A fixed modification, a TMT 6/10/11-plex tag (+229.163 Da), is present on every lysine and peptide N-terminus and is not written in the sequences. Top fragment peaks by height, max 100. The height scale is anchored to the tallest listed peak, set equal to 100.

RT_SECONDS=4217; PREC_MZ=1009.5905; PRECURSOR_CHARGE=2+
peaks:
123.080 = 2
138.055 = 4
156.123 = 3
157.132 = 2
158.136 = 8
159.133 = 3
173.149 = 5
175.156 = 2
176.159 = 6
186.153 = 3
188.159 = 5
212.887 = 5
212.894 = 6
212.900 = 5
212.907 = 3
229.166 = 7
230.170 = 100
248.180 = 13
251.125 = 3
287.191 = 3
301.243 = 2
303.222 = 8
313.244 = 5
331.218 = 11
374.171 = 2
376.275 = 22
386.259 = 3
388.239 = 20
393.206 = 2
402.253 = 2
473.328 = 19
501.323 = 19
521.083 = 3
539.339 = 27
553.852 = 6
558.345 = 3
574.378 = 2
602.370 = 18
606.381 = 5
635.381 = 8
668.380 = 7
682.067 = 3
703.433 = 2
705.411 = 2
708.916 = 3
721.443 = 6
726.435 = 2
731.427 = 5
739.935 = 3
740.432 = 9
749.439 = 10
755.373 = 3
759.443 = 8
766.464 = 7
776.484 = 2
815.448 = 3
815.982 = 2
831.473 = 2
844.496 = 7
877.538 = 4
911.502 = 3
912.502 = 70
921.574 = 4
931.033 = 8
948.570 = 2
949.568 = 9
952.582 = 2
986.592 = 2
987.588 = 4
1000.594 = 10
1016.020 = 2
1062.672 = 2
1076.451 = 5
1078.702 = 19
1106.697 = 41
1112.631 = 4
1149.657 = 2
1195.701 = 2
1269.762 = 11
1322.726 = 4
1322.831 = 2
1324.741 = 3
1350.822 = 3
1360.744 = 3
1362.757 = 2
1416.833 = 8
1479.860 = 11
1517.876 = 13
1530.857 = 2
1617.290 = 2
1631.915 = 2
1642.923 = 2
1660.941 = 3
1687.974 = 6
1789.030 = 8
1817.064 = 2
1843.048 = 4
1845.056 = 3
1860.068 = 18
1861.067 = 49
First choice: TGITFKPFEYK
Certainty: 99%
Modifications: only the fixed ones | Molecular formula: C89[13C]12H155N16[15N]3O23 | Calculated mass: 2017.1857 Da | Error: -9.5 ppm | Matched intensity: 64% | Bonds covered: 10 of 10 | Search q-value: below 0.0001 | Observed mass: 2017.166 Da | Order taken from the database: none
Annotation:
intact tag 230.170
y5+ 912.502
b6+ 1106.697
y2+ 539.339
y1+ 376.275
b2+ 388.239
b3+ 501.323
a6+ 1078.702
a3+ 473.328
b4+ 602.370
y8+ 1517.876
b9+ 1479.860
b1+ 331.218
y6+ 1269.762
b5+ 749.439
precursor-H2O++ 1000.594
b9++ 740.432
y6++ 635.381
a1+ 303.222
y8++ 759.443
y7+ 1416.833
y3+ 668.380
y10++ 844.496
y10+ 1687.974
b6++ 553.852
a5+ 721.443
int(TFK) 606.381
b5-H2O+ 731.427
y4+ 815.448
y7++ 708.916
b8+ 1350.822
b10+ 1642.923
a4+ 574.378
y9++ 815.982
a8+ 1322.831
int(PFE) 374.171
int(TFKP) 703.433

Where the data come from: The sample derives from Equus caballus. Sample conditions: strain: Warmblood; material: gluteus medius muscle; mixed groups: myofibrillar myopathy and control horses in one TMT10 set; extract: RIPA buffer protein extract, tryptic peptides. For digestion, trypsin was used. The experiment used Q Exactive HF as its mass spectrometer.